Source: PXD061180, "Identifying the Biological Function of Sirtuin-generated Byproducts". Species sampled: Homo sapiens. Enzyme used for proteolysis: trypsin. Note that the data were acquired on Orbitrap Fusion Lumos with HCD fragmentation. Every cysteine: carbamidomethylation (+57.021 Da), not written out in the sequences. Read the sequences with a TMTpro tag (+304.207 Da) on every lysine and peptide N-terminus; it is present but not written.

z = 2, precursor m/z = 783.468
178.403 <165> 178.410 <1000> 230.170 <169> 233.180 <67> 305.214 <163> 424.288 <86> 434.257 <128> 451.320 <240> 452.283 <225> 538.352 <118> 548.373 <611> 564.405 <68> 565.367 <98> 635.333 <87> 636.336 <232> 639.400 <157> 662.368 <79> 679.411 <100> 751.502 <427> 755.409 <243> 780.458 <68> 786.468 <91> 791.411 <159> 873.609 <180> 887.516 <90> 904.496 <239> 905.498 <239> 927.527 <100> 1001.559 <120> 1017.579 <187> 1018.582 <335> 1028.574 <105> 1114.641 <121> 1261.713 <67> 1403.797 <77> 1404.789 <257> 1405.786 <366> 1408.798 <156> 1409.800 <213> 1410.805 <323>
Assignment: FLNTFTSK
Confidence: 90%
Close rivals: nothing close
Modifications: only the fixed ones
Chemical formula: C61[13C]14H118N12[15N]4O19
Monoisotopic mass: 1564.9110 Da
Intensity explained: 24%
Bond coverage: 7 of 7
Protein: Coronin-1B (CORO1B, Q9BR76)
Stretches of unproven order: none
Labelled peaks:
- 451.320: y1
- 538.352: y2
- 639.400: y3
- 786.468: y4
- 887.516: y5
- 1001.559: y6
- 1114.641: y7
- 452.283: b1
- 565.367: b2
- 679.411: b3
- 780.458: b4
- 927.527: b5
- 1028.574: b6
- 424.288: a1
- 305.214: cleaved tag